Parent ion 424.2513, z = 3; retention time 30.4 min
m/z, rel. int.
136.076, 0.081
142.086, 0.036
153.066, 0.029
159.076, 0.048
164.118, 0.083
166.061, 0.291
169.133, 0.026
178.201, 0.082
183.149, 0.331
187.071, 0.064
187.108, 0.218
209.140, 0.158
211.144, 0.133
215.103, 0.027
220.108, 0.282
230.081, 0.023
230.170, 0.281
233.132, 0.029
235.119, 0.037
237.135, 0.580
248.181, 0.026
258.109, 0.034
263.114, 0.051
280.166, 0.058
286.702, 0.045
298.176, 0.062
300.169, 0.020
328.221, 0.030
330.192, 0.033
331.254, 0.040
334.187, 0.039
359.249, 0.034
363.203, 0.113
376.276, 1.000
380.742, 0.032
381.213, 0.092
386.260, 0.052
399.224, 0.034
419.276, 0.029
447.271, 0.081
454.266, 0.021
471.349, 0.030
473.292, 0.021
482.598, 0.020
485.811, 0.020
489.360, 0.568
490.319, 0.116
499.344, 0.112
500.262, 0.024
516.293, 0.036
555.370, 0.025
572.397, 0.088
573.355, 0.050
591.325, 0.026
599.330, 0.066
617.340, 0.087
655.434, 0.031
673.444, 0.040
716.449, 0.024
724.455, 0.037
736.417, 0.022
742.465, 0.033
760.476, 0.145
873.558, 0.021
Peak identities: 376.28 = y1 | 489.36 = y2 | 237.14 = b2 | 334.19 = b3 | 447.27 = b4 | 359.25 = y1-NH3 | 471.35 = y2-H2O | 572.40 = y3-CH4SO | 673.44 = y4-CH4SO | 760.48 = y5-CH4SO | 873.56 = y6-CH4SO | 516.29 = b5-H2O | 617.34 = b6-H2O | 209.14 = a2 | 419.28 = a4 | 183.15 = internal PI-CO | 211.14 = internal PI | 235.12 = internal HP | 280.17 = internal PIS-H2O | 298.18 = internal PIS | 399.22 = internal PIST | 230.17 = cleaved tag
Likeliest peptide: VHPISTM(+15.99)IK(+229.16) [99%]
Modifications: oxidation on M7 and a TMT 6/10/11-plex tag on K9
Elemental formula: C54[13C]4H100N13[15N]O15S
Calculated mass: 1269.7318 Da
Share of listed intensity explained: 60%
Backbone bonds with an ion: 5 of 8
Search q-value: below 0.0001
Protein: L-lactate dehydrogenase A chain (Ldha, P06151)
Protein positions: 270-278
Neutral mass: 1269.732 Da

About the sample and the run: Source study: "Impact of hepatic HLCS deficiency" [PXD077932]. This sample is of Mus musculus origin. Sample conditions: run type: fraction series; material: liver; genotype: Hlcs floxed; time: 24 h fasted; tmt mix: eGFP-injected control and iCre-injected Hlcs liver knockout; fraction: 14. The protein sample was treated with trypsin for digestion. The mass spectrometer used was Orbitrap Fusion Lumos, with HCD as the fragmentation method.